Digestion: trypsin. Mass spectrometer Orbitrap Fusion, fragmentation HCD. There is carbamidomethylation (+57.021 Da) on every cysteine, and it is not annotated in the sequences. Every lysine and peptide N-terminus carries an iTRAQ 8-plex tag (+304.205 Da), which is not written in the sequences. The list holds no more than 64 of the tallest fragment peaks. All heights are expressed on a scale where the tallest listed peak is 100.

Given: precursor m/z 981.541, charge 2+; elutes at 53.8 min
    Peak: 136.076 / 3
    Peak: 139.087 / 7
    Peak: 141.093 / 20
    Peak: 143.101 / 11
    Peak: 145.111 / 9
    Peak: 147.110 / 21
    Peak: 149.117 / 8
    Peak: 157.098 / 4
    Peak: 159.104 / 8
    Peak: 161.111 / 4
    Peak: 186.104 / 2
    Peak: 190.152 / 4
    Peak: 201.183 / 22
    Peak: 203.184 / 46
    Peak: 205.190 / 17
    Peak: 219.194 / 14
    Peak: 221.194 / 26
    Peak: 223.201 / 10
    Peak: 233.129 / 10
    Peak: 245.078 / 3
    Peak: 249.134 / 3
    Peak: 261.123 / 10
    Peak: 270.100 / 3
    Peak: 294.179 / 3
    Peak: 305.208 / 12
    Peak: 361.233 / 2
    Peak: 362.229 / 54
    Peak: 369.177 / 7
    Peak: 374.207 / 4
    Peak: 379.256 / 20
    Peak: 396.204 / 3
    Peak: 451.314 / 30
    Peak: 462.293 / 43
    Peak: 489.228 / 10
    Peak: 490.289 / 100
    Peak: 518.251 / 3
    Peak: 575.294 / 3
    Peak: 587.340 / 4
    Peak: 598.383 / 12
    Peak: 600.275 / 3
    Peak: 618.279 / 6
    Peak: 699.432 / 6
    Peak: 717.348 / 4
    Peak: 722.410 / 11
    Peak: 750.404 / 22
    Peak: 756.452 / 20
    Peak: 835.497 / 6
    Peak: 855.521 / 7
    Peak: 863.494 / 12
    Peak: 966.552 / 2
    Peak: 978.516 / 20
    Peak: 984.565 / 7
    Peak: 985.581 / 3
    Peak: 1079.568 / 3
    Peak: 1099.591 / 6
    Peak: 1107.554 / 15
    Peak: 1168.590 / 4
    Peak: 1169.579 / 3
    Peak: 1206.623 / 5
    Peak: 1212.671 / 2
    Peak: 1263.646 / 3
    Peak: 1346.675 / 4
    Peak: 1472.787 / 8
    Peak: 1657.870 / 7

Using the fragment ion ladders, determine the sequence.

The precursor sits at m/z 981.541 with charge 2+, so the neutral mass is 1961.067 Da.

y ions read from the C-terminal end; the starting point is water plus a proton (19.018):
y1 451.314: +432.296 = K(+304.21)
y2 598.383: +147.069 = F
y3 699.432: +101.049 = T
y4 756.452: +57.020 = G
y5 855.521: +99.069 = V
y6 984.565: +129.044 = E
y7 1099.591: +115.026 = D
y8 1212.671: +113.080 = L/I
y10 1472.787: +260.116 = a gap that fits L/I + M(+15.99), or P + Y (order open)
From the final y ion to the whole peptide (MH+): 489.29 = a gap that fits A + N, or G + Q, after taking off the terminal +304.21 (order open)

b series, N-terminal residue first, counted from a proton (1.007):
b1 362.229: +361.222 = G with the terminal +304.21
b2 490.289: +128.060 = Q
b3 587.340: +97.051 = P
b4 750.404: +163.064 = Y
b5 863.494: +113.090 = L/I
b6 978.516: +115.022 = D
b7 1107.554: +129.038 = E
b8 1206.623: +99.069 = V
b9 1263.646: +57.023 = G
Step from the last b ion to MH+ less water: 680.42 = an unresolved gap

Spectrum assigned to GQPYIDEVGTFK (calc. 1961.072 Da). These steps cannot tell L from I.

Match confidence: 99%
Annotated peaks: 136.08 [imm. Y] | 157.10 [internal VG] | 233.13 [internal PY-CO] | 245.08 [internal DE] | 261.12 [internal PY] | 362.23 [b1] | 374.21 [internal PYI] | 451.31 [y1] | 462.29 [a2] | 490.29 [b2] | 587.34 [b3] | 598.38 [y2] | 699.43 [y3] | 722.41 [a4] | 750.40 [b4] | 756.45 [y4] | 835.50 [a5] | 855.52 [y5] | 863.49 [b5] | 966.55 [y6-H2O] | 978.52 [b6] | 984.57 [y6] | 1079.57 [a7] | 1099.59 [y7] | 1107.55 [b7] | 1206.62 [b8] | 1212.67 [y8] | 1263.65 [b9] | 1346.68 [b10-H2O] | 1472.79 [y10]